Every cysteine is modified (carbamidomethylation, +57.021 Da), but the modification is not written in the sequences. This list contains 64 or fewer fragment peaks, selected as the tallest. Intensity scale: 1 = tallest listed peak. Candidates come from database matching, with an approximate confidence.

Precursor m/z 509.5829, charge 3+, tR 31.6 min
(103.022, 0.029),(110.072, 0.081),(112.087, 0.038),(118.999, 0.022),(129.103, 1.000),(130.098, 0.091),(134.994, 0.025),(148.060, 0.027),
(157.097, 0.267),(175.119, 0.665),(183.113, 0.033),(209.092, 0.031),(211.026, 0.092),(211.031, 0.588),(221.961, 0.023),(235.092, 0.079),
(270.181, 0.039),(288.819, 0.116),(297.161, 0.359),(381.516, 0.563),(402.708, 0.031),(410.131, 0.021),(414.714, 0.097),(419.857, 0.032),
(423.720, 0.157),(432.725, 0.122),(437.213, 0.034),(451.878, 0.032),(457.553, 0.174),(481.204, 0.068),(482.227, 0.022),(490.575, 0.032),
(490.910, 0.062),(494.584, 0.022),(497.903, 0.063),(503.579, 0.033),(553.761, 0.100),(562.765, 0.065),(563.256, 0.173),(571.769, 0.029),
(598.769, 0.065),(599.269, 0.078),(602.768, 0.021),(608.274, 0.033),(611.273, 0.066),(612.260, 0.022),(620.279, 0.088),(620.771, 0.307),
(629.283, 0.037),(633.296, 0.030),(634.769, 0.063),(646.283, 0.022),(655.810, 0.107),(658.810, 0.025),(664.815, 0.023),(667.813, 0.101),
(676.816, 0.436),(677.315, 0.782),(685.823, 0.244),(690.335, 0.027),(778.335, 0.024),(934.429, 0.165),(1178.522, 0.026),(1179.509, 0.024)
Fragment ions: 175.119 -> y1; 437.213 -> y3; 297.161 -> y4²⁺; 432.725 -> y6²⁺; 571.769 -> y8²⁺; 629.283 -> y9²⁺; 419.857 -> y9³⁺; 685.823 -> y10²⁺; 457.553 -> y10³⁺; 490.575 -> y11³⁺; 157.097 -> b2; 270.181 -> b3; 934.429 -> b8; 676.816 -> b11²⁺; 690.335 -> y5-H2O; 423.720 -> y6-H2O²⁺; 562.765 -> y8-H2O²⁺; 563.256 -> y8-NH3²⁺; 620.279 -> y9-H2O²⁺; 620.771 -> y9-NH3²⁺; 677.315 -> y10-NH3²⁺; 667.813 -> b11-H2O²⁺; 129.103 -> a2; 503.579 -> prec-H2O³⁺; 112.087 -> immonium R-NH3
Hits:
* GVIDYDRDRFDR (0.99)
Modifications: none
Molecular formula: C65H99N21O22
Monoisotopic mass: 1525.7274 Da
Precursor error: -0.3 ppm
Intensity explained: 65%
Organism: Homo sapiens
Precursor neutral mass: 1525.727 Da

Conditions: Material from Homo sapiens was analysed. Sample conditions: strain: U2OS; material: cells; extract: SUMO-modified peptides enriched; method: Q Exactive HF, fractionated; fraction: fraction 2. For digestion, trypsin was used. How were the ions fragmented? By HCD.